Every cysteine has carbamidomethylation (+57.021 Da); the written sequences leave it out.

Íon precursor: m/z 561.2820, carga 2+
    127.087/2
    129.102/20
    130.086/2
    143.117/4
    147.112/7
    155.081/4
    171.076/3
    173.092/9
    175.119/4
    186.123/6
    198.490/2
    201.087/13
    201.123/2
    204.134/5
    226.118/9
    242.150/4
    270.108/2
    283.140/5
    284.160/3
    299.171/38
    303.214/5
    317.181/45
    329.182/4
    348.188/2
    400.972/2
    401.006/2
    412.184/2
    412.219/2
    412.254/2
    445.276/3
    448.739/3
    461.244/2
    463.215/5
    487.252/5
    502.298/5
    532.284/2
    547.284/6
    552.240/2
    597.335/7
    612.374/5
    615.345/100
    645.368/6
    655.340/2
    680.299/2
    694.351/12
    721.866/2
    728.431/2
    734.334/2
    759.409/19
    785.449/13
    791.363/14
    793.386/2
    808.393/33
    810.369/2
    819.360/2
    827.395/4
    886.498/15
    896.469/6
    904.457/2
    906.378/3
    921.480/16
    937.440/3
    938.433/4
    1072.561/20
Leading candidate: AEINFEDRK
Reliability: firm, 99%
Mods: none; Mass error: -1.6 ppm; Bonds covered: 6 of 8; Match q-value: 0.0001; Order taken from the database: A1-E2, E6-D7
Peak identities: 808.393 y6+ | 129.102 y1-H2O+ | 921.480 y7+ | 791.363 y6-NH3+ | 201.087 b2+ | 694.351 y5+ | 173.092 a2+ | 147.112 y1+ | 547.284 y4+ | 303.214 y2+ | 819.360 b7+ | 904.457 y7-NH3+ | 461.244 y7++ | 130.086 y1-NH3+
Another precursor seems to contribute: KLSTLSM(ox)DGGDVDNSK/3 at m/z 561.60, with 348.188 y3+ | 463.215 y4+ | 734.334 y7+ | 906.378 y9+

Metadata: Biological source: Schistosoma mansoni. Digestion protease: trypsin. Spectrometer: Q Exactive HF.